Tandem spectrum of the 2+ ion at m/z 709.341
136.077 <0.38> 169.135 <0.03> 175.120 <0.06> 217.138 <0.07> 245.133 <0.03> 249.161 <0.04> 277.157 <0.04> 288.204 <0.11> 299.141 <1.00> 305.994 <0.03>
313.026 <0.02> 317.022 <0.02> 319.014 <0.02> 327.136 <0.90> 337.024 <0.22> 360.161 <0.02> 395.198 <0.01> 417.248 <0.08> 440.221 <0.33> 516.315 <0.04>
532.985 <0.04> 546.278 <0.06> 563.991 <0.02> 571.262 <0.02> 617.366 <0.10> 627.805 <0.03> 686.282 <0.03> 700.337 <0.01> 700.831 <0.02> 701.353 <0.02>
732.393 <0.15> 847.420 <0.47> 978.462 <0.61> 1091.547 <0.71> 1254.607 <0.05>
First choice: YYLMDDTVEIR
Chance of being right: 99%
Molecular formula: C63H96N14O21S
Monoisotopic mass: 1416.6595 Da
Backbone bonds with an ion: 10 of 10
Fragment assignments: imm. Y 136.077, y1 175.120, int. LM-CO 217.138, int. LM 245.133, int. YL-CO 249.161, int. YL 277.157, y2 288.204, a2 299.141, b2 327.136, int. LMD 360.161, y3 417.248, b3 440.221, y4 516.315, y9 2+ 546.278, b4 571.262, y5 617.366, y10 2+ 627.805, prec-H2O 2+ 700.337, prec-NH3 2+ 700.831, y6 732.393, y7 847.420, y8 978.462, y9 1091.547, y10 1254.607

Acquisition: Species: Homo sapiens. Fragmentation mode: HCD.